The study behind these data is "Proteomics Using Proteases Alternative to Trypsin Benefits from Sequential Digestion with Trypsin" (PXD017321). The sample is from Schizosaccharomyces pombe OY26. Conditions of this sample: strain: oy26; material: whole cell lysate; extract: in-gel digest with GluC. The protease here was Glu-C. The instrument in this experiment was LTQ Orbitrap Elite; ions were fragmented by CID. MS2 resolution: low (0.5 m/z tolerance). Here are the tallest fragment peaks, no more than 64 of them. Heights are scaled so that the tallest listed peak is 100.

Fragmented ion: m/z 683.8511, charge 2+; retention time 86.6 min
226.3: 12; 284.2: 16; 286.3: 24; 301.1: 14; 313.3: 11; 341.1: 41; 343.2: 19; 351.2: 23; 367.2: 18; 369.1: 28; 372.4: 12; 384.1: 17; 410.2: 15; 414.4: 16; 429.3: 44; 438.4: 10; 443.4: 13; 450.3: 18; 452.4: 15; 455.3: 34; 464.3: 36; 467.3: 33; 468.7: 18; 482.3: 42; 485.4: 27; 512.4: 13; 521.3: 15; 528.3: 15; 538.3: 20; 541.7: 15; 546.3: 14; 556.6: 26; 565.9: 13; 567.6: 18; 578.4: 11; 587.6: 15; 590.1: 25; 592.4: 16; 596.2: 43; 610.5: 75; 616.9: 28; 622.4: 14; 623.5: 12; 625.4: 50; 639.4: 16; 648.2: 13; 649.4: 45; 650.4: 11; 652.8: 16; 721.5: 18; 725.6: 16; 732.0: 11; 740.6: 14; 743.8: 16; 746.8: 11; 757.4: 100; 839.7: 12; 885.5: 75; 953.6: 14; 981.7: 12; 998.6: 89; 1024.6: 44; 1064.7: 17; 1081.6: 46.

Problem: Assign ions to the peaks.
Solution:
y3 +PAV 286.3
y4 +G 343.2
y5 +A 414.4
y6 +N 528.3
y8 +DN 757.4
y9 +Q 885.5
y10 +L 998.6
b5 482.3
b6 +Q 610.5
b7 +D 725.6
b9 +NN 953.6
b10 +A 1024.6
b11 +G 1081.6
b5-H2O 464.3
b6-H2O 592.4

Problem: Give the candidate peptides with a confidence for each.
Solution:
- SAPLLQDNNAGPAV [99%]